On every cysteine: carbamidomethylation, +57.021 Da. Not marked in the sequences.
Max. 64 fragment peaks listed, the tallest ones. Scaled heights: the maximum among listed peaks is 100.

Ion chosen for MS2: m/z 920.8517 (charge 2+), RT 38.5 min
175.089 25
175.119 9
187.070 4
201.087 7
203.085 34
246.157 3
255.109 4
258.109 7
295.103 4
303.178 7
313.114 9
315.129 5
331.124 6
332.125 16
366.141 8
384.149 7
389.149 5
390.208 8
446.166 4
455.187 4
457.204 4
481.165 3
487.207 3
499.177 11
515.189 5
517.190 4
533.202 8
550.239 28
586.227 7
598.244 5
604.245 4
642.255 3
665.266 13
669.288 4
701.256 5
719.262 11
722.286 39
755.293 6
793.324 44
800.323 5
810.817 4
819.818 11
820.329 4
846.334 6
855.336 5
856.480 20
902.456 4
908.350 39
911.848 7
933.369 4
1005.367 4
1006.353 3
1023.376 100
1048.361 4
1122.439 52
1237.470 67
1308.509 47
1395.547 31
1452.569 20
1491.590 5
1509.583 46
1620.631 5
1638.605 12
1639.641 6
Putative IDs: {"MAEGGSADVDDAGDCSGAR": "near certain"}
Calculated monoisotopic mass: 1839.7000 Da
Error: -6.0 ppm
Cleavages seen: 18 of 18
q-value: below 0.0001
Ion assignments:
y1	175.119
y2	246.157
y3	303.178
y4	390.208
y5	550.239
y6	665.266
y7	722.286
y8	793.324
y9	908.350
y10	1023.376
y11	1122.439
y12	1237.470
y13	1308.509
y14	1395.547
y15	1452.569
y16	1509.583
y16++	755.293
y17++	819.818
y18++	855.336
b2	203.085
b3	332.125
b4	389.149
b5	446.166
b6	533.202
b7	604.245
b8	719.262
b10	933.369
y10-H2O	1005.367
y10-NH3	1006.353
y17-H2O++	810.817
y18-H2O++	846.334
b6-H2O	515.189
b7-H2O	586.227
b8-H2O	701.256
b9-H2O	800.323
a2	175.089
precursor-H2O++	911.848
int. EG	187.070
int. AE	201.087
int. AEG	258.109
int. AEGG	315.129
int. EGGS	331.124

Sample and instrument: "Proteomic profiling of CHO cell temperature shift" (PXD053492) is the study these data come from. Biological source: Cricetulus griseus. Cells were lysed in RIPA buffer with sonication, then digested with trypsin by semi-automated SP3. Peptides were separated by nano C18 reversed-phase LC with a 150 min gradient and analysed by Orbitrap DDA (top 20 HCD) in positive mode. Recorded for this sample: strain: CHO-K1 (monoclonal antibody producing); material: cells; medium: SFM-II; treatment: temperature shift to 31 °C. The proteins had been digested by trypsin. Which instrument and fragmentation? Orbitrap Eclipse and HCD.